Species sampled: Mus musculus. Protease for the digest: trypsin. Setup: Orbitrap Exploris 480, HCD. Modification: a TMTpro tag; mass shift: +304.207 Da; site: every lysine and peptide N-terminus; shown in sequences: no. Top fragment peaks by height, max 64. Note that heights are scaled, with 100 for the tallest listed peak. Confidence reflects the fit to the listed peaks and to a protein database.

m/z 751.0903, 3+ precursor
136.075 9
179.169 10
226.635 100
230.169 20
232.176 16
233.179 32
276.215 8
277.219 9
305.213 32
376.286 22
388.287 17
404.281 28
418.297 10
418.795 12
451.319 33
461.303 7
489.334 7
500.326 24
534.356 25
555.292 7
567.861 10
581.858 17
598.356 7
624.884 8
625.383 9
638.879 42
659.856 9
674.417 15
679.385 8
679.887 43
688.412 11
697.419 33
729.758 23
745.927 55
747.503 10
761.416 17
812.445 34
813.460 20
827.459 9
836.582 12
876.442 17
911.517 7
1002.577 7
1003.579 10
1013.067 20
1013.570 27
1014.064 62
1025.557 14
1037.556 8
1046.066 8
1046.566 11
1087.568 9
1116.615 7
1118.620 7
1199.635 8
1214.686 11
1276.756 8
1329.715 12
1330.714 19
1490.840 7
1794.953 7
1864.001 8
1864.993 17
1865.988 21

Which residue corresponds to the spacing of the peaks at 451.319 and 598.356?
The gap is 147.037, which matches methionine (M) with oxidation, residue mass 147.035.

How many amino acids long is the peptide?
The peptide is 10 residues long.

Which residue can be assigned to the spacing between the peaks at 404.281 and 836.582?
Observed 432.301, residue mass 432.302, matched to lysine (K) with a TMTpro tag.

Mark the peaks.
y1+ +K: 451.319
y2+ +M(ox): 598.356
y3+ +Y: 761.416
y4+ +D: 876.442
b1+ +V: 404.281
b2+ +K: 836.582
b2++: 418.795
b3++ +Y: 500.326
b4++ +Y: 581.858
b5+ +N: 1276.756
b5++: 638.879
b6++ +V: 688.412
b7+ +D: 1490.840
b7++: 745.927
b8++ +Y: 827.459
y2-CH4SO+: 534.356
y3-CH4SO+: 697.419
y4-CH4SO+: 812.445
y5-CH4SO+: 911.517
y6-CH4SO+: 1025.557
a1+: 376.286
precursor-CH4SO+++: 729.758
imm Y: 136.075
intact tag: 305.213

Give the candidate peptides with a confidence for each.
VKYYNVDYM(ox)K
P(correct): 0.99

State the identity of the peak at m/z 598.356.
m/z 598.356 is labelled y2+, which refers to the last 2 residues (MK), charge 1+.

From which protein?
Myomesin-3 (Myom3, A2ABU4), residues 1244 to 1253.